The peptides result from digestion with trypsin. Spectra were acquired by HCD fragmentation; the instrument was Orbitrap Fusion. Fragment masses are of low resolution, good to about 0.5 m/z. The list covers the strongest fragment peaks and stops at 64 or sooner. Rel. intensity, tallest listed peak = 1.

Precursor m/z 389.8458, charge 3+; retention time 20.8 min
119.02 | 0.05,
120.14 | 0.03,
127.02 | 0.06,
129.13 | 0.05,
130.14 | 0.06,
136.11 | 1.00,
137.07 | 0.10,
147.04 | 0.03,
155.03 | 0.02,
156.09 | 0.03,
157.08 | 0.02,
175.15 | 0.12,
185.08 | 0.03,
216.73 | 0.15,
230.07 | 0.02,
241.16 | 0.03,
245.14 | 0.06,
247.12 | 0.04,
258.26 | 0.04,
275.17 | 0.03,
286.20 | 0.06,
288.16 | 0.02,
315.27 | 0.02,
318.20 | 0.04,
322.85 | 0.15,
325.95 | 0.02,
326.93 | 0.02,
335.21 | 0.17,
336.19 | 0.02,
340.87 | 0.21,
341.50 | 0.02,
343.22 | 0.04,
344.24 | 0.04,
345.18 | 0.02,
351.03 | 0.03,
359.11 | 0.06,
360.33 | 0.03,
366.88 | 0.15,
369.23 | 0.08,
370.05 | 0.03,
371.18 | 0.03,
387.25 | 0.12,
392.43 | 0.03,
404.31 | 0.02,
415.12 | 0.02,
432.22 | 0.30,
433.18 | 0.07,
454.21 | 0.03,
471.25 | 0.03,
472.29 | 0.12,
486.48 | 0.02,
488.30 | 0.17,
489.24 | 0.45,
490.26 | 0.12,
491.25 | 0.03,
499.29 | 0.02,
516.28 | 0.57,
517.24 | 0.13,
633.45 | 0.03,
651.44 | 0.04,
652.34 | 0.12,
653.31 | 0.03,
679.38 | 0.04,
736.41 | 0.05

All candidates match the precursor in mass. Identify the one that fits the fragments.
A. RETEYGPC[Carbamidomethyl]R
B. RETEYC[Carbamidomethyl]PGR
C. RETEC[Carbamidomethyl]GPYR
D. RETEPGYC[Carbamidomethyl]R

Best fit: A
b and y ion matches: 14 for A, 10 for B, 9 for C and 8 for D.

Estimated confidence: confident, 99%
Ions assigned:
175.15,y1
335.21,y2
432.22,y3
216.73,y3 2+
489.24,y4
245.14,y4 2+
652.34,y5
286.20,b2
387.25,b3
516.28,b4
679.38,b5
736.41,b6
129.13,a1
488.30,b8-H2O 2+ or a4
136.11,immonium Y
433.18,y3 13C
490.26,y4 13C
517.24,b4 13C
653.31,y5 13C